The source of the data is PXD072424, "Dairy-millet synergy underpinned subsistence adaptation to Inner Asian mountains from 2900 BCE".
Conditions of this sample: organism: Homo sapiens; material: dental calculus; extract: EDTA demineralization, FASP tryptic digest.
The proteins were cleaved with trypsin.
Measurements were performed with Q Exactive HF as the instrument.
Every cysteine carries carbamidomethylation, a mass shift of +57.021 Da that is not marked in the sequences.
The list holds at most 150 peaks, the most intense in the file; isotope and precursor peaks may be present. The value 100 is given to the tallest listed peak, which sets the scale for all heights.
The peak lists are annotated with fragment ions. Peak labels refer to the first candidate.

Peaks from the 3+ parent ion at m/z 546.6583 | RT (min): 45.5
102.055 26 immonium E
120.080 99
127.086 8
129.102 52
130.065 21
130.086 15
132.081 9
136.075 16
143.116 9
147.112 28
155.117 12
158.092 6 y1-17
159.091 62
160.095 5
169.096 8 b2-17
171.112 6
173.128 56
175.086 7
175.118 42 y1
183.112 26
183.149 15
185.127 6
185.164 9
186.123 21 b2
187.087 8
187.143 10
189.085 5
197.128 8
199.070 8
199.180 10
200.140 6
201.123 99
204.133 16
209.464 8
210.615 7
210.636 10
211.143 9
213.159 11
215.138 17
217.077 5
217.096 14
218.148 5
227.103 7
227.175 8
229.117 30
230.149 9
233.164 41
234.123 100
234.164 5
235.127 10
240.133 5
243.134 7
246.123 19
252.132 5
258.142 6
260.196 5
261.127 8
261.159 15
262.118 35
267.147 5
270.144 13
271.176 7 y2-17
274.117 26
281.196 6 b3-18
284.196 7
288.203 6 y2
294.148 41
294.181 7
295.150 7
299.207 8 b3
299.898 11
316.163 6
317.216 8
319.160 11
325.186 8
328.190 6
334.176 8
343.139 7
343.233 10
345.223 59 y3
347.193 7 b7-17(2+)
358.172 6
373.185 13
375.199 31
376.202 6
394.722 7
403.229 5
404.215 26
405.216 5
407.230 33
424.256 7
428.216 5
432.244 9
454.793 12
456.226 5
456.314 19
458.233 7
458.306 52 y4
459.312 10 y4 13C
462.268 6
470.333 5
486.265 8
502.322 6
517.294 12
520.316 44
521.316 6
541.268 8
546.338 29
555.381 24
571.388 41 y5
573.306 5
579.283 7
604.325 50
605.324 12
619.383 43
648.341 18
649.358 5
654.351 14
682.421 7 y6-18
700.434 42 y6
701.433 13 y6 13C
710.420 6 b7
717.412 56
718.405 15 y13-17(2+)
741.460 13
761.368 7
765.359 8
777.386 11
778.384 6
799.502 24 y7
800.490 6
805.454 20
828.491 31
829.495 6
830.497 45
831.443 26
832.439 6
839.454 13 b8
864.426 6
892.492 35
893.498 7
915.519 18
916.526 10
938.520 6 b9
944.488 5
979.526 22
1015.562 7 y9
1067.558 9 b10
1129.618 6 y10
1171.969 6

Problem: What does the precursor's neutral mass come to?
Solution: With 1.00728 as the proton mass, (m/z − 1.00728) × 3 = 1636.953 Da.

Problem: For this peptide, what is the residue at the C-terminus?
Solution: It is arginine (R).

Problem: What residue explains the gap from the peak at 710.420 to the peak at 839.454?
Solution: Gap 129.034: glutamate (E), residue mass 129.043.

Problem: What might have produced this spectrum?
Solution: GKLPINSEVEILGIR (0.99)

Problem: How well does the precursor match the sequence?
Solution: With a calculated m/z of 546.6577, the error comes to +1.1 ppm.

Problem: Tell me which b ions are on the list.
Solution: b2, b3, b7, b8, b9 and b10.

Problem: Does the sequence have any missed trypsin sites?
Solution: 1 left uncut: after K2.